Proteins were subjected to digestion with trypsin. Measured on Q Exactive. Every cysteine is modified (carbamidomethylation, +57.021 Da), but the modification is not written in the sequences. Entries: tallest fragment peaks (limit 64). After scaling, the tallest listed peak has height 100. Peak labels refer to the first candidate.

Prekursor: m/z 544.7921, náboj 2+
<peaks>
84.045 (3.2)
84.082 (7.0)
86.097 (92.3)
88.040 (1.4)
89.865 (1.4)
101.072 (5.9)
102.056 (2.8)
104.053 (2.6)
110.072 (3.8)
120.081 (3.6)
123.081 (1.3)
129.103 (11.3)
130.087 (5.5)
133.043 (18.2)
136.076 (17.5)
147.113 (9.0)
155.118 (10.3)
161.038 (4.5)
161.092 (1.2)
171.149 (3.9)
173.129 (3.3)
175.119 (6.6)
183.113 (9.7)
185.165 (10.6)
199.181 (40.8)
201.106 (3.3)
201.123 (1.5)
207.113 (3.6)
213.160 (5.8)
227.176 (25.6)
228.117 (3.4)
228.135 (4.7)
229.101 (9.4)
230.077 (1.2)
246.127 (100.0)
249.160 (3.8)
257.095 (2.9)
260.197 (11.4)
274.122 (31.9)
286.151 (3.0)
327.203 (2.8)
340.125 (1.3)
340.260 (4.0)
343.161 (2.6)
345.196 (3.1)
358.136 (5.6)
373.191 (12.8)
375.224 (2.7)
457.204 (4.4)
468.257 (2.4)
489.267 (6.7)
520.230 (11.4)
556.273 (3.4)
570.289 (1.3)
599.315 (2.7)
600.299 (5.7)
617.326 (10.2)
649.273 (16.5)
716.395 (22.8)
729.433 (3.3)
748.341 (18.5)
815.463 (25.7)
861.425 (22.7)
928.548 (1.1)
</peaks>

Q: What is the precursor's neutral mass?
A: 1087.570 Da, which is the difference m/z − 1.00728 multiplied by 2.

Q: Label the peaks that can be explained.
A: 147.11: y1 +K, 260.20: y2 +L, 375.22: y3 +D, 489.27: y4 +N, 617.33: y5 +Q, 716.40: y6 +V, 815.46: y7 +V, 928.55: y8 +L, 274.12: b2 +CL, 373.19: b3 +V, 129.10: y1-H2O, 130.09: y1-NH3, 599.32: y5-H2O, 600.30: y5-NH3, 133.04: a1, 246.13: a2, 345.20: a3, 185.17: int. LV-CO, 213.16: int. LV, 228.14: int. VQ, 230.08: int. ND, 327.20: int. VVQ, 343.16: int. NDL, 358.14: int. QND, 457.20: int. VQND, 84.05: immonium Q-NH3, 84.08: immonium K-NH3, 86.10: immonium L/I, 88.04: immonium D, 101.07: immonium Q

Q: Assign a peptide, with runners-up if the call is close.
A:
1) CLVVQNDLK, near certain
Probably mixed in: LIIVEGCQR (2+), giving 175.12: y1, 227.18: b2, 340.26: b3, 520.23: y4, 649.27: y5, 748.34: y6, 861.43: y7